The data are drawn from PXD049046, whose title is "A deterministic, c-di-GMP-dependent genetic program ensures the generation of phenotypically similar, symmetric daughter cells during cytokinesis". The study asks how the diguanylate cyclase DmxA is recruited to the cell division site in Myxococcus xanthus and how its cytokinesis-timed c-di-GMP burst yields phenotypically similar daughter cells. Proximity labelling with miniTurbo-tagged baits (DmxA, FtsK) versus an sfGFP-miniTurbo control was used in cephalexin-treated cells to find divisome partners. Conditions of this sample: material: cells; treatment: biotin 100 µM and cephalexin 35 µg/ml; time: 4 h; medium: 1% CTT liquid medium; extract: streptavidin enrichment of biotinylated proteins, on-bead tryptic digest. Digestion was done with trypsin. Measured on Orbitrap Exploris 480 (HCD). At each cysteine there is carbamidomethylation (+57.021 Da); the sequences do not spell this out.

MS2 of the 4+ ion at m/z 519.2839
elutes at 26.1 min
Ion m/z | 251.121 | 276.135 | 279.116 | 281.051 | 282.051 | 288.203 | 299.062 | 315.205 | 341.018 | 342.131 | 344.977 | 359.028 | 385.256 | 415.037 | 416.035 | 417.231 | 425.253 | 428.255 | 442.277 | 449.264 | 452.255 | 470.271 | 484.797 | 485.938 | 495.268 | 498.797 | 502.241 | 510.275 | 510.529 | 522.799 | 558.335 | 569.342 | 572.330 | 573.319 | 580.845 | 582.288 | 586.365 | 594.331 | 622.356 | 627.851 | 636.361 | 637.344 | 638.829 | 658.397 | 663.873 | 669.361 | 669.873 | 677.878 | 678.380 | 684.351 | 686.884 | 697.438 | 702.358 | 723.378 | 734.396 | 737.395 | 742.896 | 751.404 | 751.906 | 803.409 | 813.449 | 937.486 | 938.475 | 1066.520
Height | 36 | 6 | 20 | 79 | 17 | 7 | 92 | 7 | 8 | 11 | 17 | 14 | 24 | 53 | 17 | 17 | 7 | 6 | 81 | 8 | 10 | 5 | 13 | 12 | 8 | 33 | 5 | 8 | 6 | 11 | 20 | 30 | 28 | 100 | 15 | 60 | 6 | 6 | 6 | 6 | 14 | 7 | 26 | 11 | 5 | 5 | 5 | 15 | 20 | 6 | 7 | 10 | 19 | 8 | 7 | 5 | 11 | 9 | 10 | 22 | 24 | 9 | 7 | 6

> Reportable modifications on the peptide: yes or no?
Nope.

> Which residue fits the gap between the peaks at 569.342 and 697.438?
Peak-to-peak difference 128.096; matches lysine (K), residue mass 128.095.

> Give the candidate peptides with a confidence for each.
IREAVKAEVFQTEMGPLR
Certainty: very high

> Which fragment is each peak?
288.203	y2
385.256	y3
425.253	y4-NH3
442.277	y4
449.264	b8²⁺
470.271	b4
498.797	b9²⁺
569.342	b5
572.330	b10²⁺
573.319	y5
627.851	b11-NH3²⁺
636.361	b11²⁺
677.878	b12-H2O²⁺
678.380	b12-H2O²⁺ M+1
684.351	y6-H2O
686.884	b12²⁺
697.438	b6
702.358	y6
742.896	b13-NH3²⁺
751.404	b13²⁺
751.906	b13²⁺ M+1
803.409	y7

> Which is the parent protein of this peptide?
diguanylate cyclase (MXAN_3705, Q1D632), residues 635 to 652.